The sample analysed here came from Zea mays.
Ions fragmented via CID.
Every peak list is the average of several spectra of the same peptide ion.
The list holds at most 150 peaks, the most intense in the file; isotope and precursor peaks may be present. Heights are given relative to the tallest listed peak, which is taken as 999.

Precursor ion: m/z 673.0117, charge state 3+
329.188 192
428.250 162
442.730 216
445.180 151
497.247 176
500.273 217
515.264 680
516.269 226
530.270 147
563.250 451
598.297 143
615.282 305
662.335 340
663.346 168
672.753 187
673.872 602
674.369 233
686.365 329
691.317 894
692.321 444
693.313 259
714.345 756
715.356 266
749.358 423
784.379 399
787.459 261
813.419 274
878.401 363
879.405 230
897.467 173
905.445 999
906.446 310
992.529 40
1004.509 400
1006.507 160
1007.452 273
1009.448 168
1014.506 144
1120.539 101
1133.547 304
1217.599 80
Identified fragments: b5 445.180, y4 563.250, b7 615.282, a8 686.365, y5 691.317, y5+i 692.321, y5+2i 693.313, b8 714.345, b8+i 715.356, b9 813.419, y7 905.445, y7+i 906.446, y8 1004.509, y9 1133.547
What it could be:
1) C[Carbamidomethyl]GLGGLGVVAEVTLQC[Carbamidomethyl]VER, probability 0.99
Molecular formula: C84H145N25O28S2; Calculated mass: 2016.0132 Da; Stretches of unproven order: C1-G5, L6-G7, T13-L14, C16-R19